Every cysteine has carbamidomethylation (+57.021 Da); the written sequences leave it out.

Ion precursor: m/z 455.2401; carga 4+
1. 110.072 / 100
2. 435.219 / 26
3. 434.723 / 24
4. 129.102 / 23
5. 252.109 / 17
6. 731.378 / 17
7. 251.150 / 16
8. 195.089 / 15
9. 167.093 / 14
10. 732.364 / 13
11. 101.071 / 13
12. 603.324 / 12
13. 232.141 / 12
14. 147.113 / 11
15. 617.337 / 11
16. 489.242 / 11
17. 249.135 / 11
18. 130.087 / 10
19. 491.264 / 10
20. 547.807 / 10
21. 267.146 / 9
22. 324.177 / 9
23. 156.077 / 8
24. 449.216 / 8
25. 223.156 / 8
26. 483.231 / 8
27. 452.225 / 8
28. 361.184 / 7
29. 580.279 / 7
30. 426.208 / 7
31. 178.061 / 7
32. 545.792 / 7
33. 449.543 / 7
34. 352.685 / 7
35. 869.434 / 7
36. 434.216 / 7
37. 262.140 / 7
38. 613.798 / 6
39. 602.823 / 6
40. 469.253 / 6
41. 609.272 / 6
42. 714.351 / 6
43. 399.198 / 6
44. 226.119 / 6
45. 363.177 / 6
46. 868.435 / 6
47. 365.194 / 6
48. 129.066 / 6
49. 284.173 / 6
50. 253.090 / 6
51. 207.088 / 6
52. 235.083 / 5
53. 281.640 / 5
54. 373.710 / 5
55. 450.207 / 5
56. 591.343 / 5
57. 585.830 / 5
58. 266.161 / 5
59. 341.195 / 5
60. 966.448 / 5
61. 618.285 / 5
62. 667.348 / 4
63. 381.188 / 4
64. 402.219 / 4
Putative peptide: unidentified

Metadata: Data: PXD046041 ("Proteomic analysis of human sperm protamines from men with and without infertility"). The sample derives from Homo sapiens. The sample: material: sperm; extract: acid-extracted protamines, gel bands of protamine 1 and 2. The protease used was trypsin. The mass spectrometer used for acquisition was Orbitrap Fusion Lumos.